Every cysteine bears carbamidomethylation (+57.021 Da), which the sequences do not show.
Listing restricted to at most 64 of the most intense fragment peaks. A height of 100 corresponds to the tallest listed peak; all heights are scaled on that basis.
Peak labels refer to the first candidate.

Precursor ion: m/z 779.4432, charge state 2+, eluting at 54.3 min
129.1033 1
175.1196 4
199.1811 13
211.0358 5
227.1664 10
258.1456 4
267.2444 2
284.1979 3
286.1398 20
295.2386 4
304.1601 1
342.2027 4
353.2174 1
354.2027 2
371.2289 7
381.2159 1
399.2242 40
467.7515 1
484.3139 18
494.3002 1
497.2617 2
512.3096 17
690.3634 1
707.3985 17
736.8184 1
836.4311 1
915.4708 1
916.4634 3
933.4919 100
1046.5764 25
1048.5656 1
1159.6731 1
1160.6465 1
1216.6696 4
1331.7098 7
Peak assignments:
y1 175.1196
a2 199.1811
int GII 284.1979
int IDG 286.1398
b3 342.2027
y7(2+) 354.2027
a4 371.2289
b4-H2O 381.2159
b4 399.2242
a5 484.3139
b5-H2O 494.3002
y5 497.2617
b5 512.3096
y7-NH3 690.3634
y7 707.3985
y8 836.4311
y9-NH3 916.4634
y9 933.4919
y10 1046.5764
y11 1159.6731
y13 1331.7098
Peptide: IIDGIIPEPLGGAHR
Certainty: 99%
Other possibilities: none found
Chemical formula: C70H116N20O20 | Theoretical neutral mass: 1556.8675 Da | Mass error: +2.8 ppm | Matched intensity: 89% | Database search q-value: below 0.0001 | Source protein: Acetyl-coenzyme A carboxylase carboxyl transferase subunit alpha (accA, Q57AM5) | Protein positions: 260-274 | Precursor neutral mass: 1556.872 Da

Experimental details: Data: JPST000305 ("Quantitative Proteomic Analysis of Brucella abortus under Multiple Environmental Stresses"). Origin (species): Brucella abortus. Sample details: strain: 104-M; material: cells. The proteins underwent trypsin digestion. The spectra were recorded on Q Exactive.